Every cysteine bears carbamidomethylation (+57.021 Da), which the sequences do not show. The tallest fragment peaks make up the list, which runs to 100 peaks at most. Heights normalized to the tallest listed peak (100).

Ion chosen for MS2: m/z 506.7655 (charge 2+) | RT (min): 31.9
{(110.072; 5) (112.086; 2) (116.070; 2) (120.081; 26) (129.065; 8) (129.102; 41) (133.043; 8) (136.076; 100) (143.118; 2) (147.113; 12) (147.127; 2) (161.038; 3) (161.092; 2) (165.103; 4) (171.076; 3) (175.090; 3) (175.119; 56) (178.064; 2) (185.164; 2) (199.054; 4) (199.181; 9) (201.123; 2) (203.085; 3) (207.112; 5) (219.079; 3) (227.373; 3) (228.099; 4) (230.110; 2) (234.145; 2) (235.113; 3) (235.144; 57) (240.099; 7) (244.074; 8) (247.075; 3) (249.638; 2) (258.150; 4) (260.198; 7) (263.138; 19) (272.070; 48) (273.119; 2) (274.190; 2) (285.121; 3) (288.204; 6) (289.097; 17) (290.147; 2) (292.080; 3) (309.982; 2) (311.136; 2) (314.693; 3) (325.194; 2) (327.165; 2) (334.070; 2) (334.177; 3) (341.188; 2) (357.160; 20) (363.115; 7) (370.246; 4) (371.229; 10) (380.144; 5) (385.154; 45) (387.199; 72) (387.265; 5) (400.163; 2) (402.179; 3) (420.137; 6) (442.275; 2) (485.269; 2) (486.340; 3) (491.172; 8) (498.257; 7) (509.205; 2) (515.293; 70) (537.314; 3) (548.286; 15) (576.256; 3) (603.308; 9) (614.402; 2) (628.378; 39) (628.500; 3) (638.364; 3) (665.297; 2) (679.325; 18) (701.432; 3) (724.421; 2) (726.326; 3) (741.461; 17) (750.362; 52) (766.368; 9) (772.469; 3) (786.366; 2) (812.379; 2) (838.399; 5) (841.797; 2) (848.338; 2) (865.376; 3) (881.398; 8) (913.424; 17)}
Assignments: 112.086 (imm R-NH3), 133.043 (a1), 175.119 (y1), 244.074 (a2), 249.638 (y4-NH3++), 258.150 (y4++), 272.070 (b2), 273.119 (y2-NH3), 290.147 (y2), 314.693 (y5++), 357.160 (a3), 385.154 (b3), 387.199 (y3), 498.257 (precursor-NH3++), 515.293 (y4), 628.378 (y5), 741.461 (y6)
Interpretation: CQ[Ammonia-loss]LIKPDR
Conf.: 0.75
Runners-up: another sequence or form, 0.25

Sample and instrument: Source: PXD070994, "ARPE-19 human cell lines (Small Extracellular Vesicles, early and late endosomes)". The sample comes from Homo sapiens. Sample details: strain: ARPE-19; material: late endosomes; genotype: wild type. enzyme=trypsin. Run on Q Exactive HF.